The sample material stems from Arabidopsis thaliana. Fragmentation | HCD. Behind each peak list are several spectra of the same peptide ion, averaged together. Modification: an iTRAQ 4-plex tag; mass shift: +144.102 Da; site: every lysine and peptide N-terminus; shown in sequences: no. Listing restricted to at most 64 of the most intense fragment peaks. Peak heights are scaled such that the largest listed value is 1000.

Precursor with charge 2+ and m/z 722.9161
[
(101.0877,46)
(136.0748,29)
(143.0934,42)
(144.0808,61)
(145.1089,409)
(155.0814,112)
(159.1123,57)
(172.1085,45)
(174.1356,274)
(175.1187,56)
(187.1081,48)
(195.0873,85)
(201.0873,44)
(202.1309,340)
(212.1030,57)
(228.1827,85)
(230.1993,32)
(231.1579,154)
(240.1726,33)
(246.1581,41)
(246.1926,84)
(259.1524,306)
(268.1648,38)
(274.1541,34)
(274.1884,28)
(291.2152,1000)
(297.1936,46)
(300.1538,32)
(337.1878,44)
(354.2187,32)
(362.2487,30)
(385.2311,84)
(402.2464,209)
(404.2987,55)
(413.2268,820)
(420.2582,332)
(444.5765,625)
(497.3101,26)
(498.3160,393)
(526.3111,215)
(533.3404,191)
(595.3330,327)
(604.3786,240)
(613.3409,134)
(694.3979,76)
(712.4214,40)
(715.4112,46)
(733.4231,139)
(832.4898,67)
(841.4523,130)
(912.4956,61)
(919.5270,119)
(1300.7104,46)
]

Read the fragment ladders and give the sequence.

The precursor m/z of 722.9161 at charge 2+ translates to a neutral mass of 1443.818 Da.

y ions read from the C-terminal end; the starting point is water plus a proton (19.018):
y1 291.2152: +272.1974 = K(+144.10)
y2 420.2582: +129.0430 = E
y3 533.3404: +113.0822 = L/I
y4 604.3786: +71.0382 = A
y5 733.4231: +129.0445 = E
y6 832.4898: +99.0667 = V
y7 919.5270: +87.0372 = S
Remainder from the last y ion to MH+: 525.30 = an open gap

b series, reading in from the N-terminus, initial value a proton (1.007):
b1 202.1309: +201.1236 = G with the terminal +144.10
b2 259.1524: +57.0215 = G
b4 413.2268: +154.0744 = a gap that could be G + P
b5 526.3111: +113.0843 = L/I
b6 613.3409: +87.0298 = S
b8 841.4523: +228.1114 = a gap that could be D + L/I, or E + V, or M + P
b9 912.4956: +71.0433 = A
What remains between the final b ion and the whole peptide (MH+, less water)? 514.32 = an open gap

That gives GG(154.0744 Da)LSVEALEK; these steps do not settle the rest. L stands for leucine or isoleucine, which have the same mass.

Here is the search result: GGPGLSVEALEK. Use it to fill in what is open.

PG accounts for the 154.0744 gap (calc. 154.074).
Calculated mass 1443.818 Da; observed 1443.818 Da.

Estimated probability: 99%
Annotated peaks:
| m/z | ion |
|---|---|
| 145.1089 | intact tag |
| 155.0814 | internal-GP |
| 159.1123 | internal-SV-CO |
| 174.1356 | a1 |
| 187.1081 | internal-SV |
| 201.0873 | internal-EA |
| 202.1309 | b1 |
| 212.1030 | internal-GPG |
| 231.1579 | a2 |
| 259.1524 | b2 |
| 268.1648 | internal-PGL |
| 274.1884 | y1-NH3 |
| 291.2152 | y1 |
| 300.1538 | internal-VEA |
| 385.2311 | a4 |
| 402.2464 | y2-H2O |
| 413.2268 | b4 |
| 420.2582 | y2 |
| 498.3160 | a5 |
| 526.3111 | b5 |
| 533.3404 | y3 |
| 595.3330 | b6-H2O |
| 604.3786 | y4 |
| 613.3409 | b6 |
| 694.3979 | b7-H2O |
| 715.4112 | y5-H2O |
| 733.4231 | y5 |
| 832.4898 | y6 |
| 841.4523 | b8 |
| 912.4956 | b9 |
| 919.5270 | y7 |